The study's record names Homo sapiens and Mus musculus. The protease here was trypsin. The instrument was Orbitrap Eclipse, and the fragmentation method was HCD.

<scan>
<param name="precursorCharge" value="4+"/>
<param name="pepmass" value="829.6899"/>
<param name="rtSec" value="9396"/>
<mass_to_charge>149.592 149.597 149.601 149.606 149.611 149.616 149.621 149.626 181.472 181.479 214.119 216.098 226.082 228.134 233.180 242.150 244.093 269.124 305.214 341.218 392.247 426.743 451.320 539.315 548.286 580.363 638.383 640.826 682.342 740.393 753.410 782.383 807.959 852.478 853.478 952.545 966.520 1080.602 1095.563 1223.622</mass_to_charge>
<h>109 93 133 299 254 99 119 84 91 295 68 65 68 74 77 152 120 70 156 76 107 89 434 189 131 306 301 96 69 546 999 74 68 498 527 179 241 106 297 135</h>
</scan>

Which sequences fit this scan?
[+304.2071]-SFVDVNEQGTEAAAATGGIIQVLC[+57.0215]EK[+304.2071]
ID confidence: secure, 99%

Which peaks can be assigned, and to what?
753.410 -> b_4, 740.393 -> y_3, 853.478 -> y_4, 852.478 -> b_5, 451.320 -> y_1, 580.363 -> y_2, 638.383 -> b_3, 1095.563 -> b_7, 966.520 -> b_6, 539.315 -> b_2, 952.545 -> y_5, 305.214 -> cleaved tag, 242.150 -> internal IQ, 1223.622 -> b_8, 244.093 -> internal NE, 392.247 -> b_1, 1080.602 -> y_6, 341.218 -> internal IQV, 228.134 -> internal QV, 214.119 -> internal VN, 226.082 -> internal NE-H2O, 216.098 -> internal TGG

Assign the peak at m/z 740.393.
The ion y_3 accounts for m/z 740.393: the last 3 residues (CEK), charge 1+.